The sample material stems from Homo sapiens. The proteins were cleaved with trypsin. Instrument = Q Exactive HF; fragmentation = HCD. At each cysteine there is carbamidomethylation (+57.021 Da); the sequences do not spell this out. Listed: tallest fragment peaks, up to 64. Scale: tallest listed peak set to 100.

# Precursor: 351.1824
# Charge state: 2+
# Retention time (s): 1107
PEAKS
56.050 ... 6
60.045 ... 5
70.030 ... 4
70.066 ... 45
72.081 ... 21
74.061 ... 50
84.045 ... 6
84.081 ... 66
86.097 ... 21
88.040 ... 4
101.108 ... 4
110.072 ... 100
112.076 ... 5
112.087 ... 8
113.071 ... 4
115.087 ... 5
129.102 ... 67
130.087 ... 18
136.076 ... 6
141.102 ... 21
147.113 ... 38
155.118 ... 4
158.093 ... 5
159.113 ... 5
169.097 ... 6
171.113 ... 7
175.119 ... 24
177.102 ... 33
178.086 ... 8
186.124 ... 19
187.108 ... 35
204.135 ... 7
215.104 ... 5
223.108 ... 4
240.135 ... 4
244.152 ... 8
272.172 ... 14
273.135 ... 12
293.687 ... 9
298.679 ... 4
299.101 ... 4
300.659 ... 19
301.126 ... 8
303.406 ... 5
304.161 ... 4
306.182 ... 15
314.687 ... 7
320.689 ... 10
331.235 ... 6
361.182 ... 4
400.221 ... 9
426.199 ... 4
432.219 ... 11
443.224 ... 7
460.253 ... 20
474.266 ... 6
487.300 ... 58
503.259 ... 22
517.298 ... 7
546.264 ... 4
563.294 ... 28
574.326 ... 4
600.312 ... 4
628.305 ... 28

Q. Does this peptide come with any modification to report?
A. No reportable modification.

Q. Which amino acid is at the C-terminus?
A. R, that is, arginine.

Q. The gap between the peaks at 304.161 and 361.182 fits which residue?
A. Between the peaks lies a gap of 57.021, matching glycine (G), for which the residue mass is 57.021.

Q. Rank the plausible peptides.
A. TPAAGER
ID confidence: confident, 99%
Not ruled out: nothing close

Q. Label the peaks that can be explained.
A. [(74.06, "a1"), (70.07, "Imm-P"), (175.12, "y1"), (503.26, "y5"), (300.66, "y6^2"), (432.22, "y4"), (112.09, "Imm-R-NH3"), (171.11, "a2"), (84.05, "Imm-E-H2O"), (158.09, "y1-NH3"), (361.18, "y3"), (600.31, "y6"), (304.16, "y2")]

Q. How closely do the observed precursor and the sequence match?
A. Computed m/z 351.1825, giving -0.2 ppm error.

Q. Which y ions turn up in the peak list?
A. y1, y2, y3, y4, y5 and y6.

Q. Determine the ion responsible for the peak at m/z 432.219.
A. m/z: 432.219 | Ion: y4 | Description: the last 4 residues (AGER), charge 1+

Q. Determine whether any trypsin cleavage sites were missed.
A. Zero missed sites.